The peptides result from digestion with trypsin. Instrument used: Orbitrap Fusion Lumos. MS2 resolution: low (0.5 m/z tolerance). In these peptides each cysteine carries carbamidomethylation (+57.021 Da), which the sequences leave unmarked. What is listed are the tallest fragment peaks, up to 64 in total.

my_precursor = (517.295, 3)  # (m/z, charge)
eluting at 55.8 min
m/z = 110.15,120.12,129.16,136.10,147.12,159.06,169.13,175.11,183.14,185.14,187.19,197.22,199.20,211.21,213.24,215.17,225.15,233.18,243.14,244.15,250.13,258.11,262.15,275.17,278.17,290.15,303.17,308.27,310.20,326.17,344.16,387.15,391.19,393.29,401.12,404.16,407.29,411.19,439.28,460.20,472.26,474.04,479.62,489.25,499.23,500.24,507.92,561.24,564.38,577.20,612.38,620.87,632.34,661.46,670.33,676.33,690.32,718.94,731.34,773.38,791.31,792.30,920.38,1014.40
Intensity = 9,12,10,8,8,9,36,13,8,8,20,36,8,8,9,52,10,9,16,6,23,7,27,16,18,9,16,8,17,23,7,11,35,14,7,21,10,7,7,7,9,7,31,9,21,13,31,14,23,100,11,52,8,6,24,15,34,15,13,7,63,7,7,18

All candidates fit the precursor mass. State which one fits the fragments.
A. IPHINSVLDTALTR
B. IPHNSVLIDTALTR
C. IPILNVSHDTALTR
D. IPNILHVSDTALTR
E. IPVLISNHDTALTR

Chosen: E (IPVLISNHDTALTR). Matching the b and y ions to the spectrum gives 7 for A, 8 for B, 9 for C, 8 for D and 13 for E.

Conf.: 99%
Identified fragments: 110.15: imm H, 175.11: y1, 183.14: a2, 211.21: b2, 258.11: y2-H2O, 310.20: b3, 407.29: y7^2, 460.20: y4, 479.62: y13^3, 507.92: y9^2, 561.24: y5, 564.38: y10^2, 620.87: y11^2, 661.46: y12-H2O^2, 670.33: y12^2, 676.33: y6, 718.94: y13^2, 1014.40: y9